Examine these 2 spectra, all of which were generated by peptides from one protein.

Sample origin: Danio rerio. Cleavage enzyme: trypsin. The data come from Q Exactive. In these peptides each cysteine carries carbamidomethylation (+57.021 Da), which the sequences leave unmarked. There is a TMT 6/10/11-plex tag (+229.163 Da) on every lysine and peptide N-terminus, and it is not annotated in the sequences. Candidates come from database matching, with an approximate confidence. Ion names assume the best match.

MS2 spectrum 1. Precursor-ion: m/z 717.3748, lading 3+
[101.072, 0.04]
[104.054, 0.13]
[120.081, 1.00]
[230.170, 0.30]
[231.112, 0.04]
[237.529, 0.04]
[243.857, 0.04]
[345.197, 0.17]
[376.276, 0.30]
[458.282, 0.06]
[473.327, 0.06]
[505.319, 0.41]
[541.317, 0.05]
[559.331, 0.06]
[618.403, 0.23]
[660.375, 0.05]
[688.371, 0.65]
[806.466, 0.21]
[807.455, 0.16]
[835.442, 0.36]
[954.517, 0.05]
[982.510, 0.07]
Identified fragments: {"376.276": "y1 +K", "505.319": "y2 +E", "618.403": "y3 +I", "806.466": "y5 +GM", "345.197": "b1 +D", "458.282": "b2 +L", "559.331": "b3 +T", "688.371": "b4 +E", "835.442": "b5 +F", "982.510": "b6 +F", "541.317": "b3-H2O", "660.375": "a4", "954.517": "a6", "101.072": "imm(Q)", "104.054": "imm(M)", "120.081": "imm(F)", "230.170": "tag ion"}
Candidate: DLTEFFSQFGMIEK
Match confidence: secure, 99%

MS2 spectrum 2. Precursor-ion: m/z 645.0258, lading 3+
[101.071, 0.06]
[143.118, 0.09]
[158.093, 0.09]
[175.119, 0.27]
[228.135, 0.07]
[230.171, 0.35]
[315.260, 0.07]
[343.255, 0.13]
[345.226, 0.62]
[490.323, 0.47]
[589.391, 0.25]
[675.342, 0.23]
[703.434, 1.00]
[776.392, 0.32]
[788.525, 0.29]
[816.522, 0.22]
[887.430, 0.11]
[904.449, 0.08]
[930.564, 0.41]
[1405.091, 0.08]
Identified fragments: {"175.119": "y1 +R", "345.226": "y3 +GL", "675.342": "y6 +TND", "776.392": "y7 +T", "904.449": "y8 +Q", "343.255": "b1 +L", "490.323": "b2 +F", "589.391": "b3 +V", "703.434": "b5 +GG", "816.522": "b6 +L", "930.564": "b7 +N", "158.093": "y1-NH3", "887.430": "y8-NH3", "315.260": "a1", "788.525": "a6", "228.135": "int(LN)", "101.071": "imm(Q)", "230.171": "tag ion"}
Candidate: LFVGGLNVQTTNDGLR
Match confidence: secure, 99%

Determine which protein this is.
Heterogeneous nuclear ribonucleoprotein A0b isoform X1 (hnrnpa0b, A0AC58H5Q9).

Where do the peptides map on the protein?
LFVGGLNVQTTNDGLR (10-25), DLTEFFSQFGMIEK (114-127).

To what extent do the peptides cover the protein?
10% (30 of 314 residues).